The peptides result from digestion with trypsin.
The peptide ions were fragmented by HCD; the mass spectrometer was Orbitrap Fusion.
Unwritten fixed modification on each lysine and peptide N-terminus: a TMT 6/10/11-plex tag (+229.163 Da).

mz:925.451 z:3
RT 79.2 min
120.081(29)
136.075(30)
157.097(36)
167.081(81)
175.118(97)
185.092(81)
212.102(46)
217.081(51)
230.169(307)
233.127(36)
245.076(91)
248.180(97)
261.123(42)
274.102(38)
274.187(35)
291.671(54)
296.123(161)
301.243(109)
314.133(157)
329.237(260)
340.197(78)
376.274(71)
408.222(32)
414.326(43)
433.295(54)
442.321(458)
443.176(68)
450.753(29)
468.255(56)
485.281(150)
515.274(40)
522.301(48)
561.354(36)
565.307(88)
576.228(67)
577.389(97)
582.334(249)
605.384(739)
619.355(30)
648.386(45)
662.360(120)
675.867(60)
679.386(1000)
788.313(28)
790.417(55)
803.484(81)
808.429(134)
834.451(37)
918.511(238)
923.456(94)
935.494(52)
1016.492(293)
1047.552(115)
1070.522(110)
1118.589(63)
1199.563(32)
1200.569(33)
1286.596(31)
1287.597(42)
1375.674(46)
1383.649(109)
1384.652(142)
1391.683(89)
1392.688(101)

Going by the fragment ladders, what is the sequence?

The precursor ion (m/z 925.451, charge 3+) has a neutral mass of 2773.331 Da.

Here is the y series, read from the C-terminus and starting from water plus a proton (19.018):
y1 175.118: +156.100 = R
y2 274.187: +99.069 = V
y4 485.281: +211.094 = tentatively N + P, order unknown
y5 582.334: +97.053 = P
y6 679.386: +97.052 = P
y7 808.429: +129.043 = E
y8 923.456: +115.027 = D
y9 1070.522: +147.066 = F
y10 1199.563: +129.041 = E
y11 1286.596: +87.033 = S
y12 1383.649: +97.053 = P
Remainder from the last y ion to MH+: 1390.69 = an unread stretch

The b-ion series, read from the N-terminus, with a start of 1.007 (one proton):
b1 329.237: +328.230 = V with the terminal +229.16
b2 442.321: +113.084 = L/I
b3 605.384: +163.063 = Y
b5 803.484: +198.100 = tentatively P + T, order unknown
b6 918.511: +115.027 = D
b7 1047.552: +129.041 = E
b8 1118.589: +71.037 = A
b 1391.683: +273.094 = tentatively S + W, order unknown

So far the sequence reads VLY<198.100>DEA<273.094>PSEFDEPP<211.094>VR, with masses in place of the unread parts. L is written for L/I.

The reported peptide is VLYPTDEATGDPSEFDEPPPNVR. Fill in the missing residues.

198.100: PT, 198.100 by calculation
273.094: TGD, 273.096 by calculation
211.094: PN, 211.096 by calculation
Whole peptide: calculated 2773.329 Da, measured 2773.331.

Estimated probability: 99%
Assignments:
- y(1), 175.118
- y(2), 274.187
- y(4), 485.281
- y(5), 582.334
- y(5)++, 291.671
- y(6), 679.386
- y(6)++, 340.197
- y(7), 808.429
- y(8), 923.456
- y(9), 1070.522
- y(10), 1199.563
- y(11), 1286.596
- y(12), 1383.649
- b(1), 329.237
- b(2), 442.321
- b(3), 605.384
- b(5), 803.484
- b(6), 918.511
- b(7), 1047.552
- b(8), 1118.589
- b(11), 1391.683
- y(4)-NH3, 468.255
- y(5)-NH3, 565.307
- y(6)-NH3, 662.360
- y(7)-H2O, 790.417
- a(1), 301.243
- a(2), 414.326
- a(3), 577.389
- int. PS-CO, 157.097
- int. PS-H2O, 167.081
- int. PS, 185.092
- int. PN, 212.102
- int. TD, 217.081
- int. YP-CO, 233.127
- int. DE, 245.076
- int. YP, 261.123
- int. TGD, 274.102
- int. PTD-H2O, 296.123
- int. PTD, 314.133
- int. PPNV, 408.222
- int. PTDE, 443.176
- int. PSEFD, 576.228
- Imm-F, 120.081
- Imm-Y, 136.075
- intact tag, 230.169
- y(10) isotope, 1200.569
- y(11) isotope, 1287.597
- y(12) isotope, 1384.652
- b(11) isotope, 1392.688